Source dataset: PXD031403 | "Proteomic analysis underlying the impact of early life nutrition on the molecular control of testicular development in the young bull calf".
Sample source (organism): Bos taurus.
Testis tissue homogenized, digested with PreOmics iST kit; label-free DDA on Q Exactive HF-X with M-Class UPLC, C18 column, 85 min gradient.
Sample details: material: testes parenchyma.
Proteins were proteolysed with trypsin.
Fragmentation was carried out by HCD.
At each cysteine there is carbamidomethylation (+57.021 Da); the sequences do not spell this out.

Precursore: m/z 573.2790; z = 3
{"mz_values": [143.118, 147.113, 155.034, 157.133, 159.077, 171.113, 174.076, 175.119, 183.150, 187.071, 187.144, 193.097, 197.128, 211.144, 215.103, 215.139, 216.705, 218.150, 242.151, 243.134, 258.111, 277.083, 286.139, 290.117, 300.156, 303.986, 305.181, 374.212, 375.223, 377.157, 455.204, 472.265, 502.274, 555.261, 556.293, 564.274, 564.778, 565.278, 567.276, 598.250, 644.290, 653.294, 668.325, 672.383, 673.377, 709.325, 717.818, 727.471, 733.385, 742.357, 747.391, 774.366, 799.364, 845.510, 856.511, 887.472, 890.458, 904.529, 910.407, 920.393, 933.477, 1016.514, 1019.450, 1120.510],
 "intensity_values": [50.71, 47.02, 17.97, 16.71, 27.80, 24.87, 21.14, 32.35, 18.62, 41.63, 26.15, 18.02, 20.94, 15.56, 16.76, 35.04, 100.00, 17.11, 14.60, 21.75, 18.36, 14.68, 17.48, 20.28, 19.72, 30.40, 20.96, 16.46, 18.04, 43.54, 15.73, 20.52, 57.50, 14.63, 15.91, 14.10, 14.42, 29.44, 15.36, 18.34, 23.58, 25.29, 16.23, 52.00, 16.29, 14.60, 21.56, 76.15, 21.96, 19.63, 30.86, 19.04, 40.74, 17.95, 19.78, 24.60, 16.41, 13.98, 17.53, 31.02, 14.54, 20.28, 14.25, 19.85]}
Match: AVIEGQTVEFHCEAK
How sure: 99%
Elemental formula: C74H116N20O25S
Mass error: +0.6 ppm
Species: Bos taurus
Neutral mass: 1716.815 Da
Residues whose order the peaks leave open: A1-V2, G5-Q6, E9-F10, H11-E13
Ion assignments: a2 (143.118) | y1 (147.113) | y7 (920.393) | y11^2+ (653.294) | b2 (171.113) | y5 (644.290) | y12^2+ (717.818) | y9 (1120.510) | y13^2+ (774.366) | y2 (218.150) | parent-H2O^3+ (567.276) | y8 (1019.450)
Likely interfering peptide: AAM[+15.9949]EPIVISAK/2 at m/z 573.32, with b3 (290.117) | y3 (305.181) | y7 (727.471) | y8 (856.511)